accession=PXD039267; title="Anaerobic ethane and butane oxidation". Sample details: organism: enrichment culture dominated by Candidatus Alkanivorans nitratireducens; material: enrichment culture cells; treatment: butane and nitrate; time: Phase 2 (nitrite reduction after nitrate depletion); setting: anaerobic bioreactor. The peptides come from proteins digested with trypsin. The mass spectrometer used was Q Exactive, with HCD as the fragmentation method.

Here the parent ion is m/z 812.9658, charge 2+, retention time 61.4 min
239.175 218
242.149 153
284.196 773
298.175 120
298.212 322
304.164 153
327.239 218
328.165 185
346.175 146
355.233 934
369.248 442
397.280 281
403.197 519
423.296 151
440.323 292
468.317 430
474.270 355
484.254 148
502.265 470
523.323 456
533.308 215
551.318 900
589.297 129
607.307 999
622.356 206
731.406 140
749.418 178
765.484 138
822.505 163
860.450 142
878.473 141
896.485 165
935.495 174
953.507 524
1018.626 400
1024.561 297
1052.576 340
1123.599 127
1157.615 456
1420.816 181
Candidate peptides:
* VAILAPLSGPVPTFGVS 0.90
Molecular formula: C77H125N17O21
Monoisotopic mass: 1623.9236 Da
Precursor mass error: -4.0 ppm
Stretches of unproven order: V1-I3, P6-S8, P10-V11, P12-G15, V16-S17
Peak identities: y6 (607.31), int. PLSGPV (551.32), b3 (284.20), int. PTFG (403.20), int. PTFGV (502.27), y12 (1157.62), int. AILA (369.25), b5 (468.32), b11 (1018.63), int. AIL (298.21), a5 (440.32), b4 (397.28), int. PTF-H2O (328.17), b15 (1420.82), b9 (822.51), int. FGV (304.16), int. PTF (346.18), y9 (860.45), b8 (765.48), y6-H2O (589.30), int. PLS (298.18)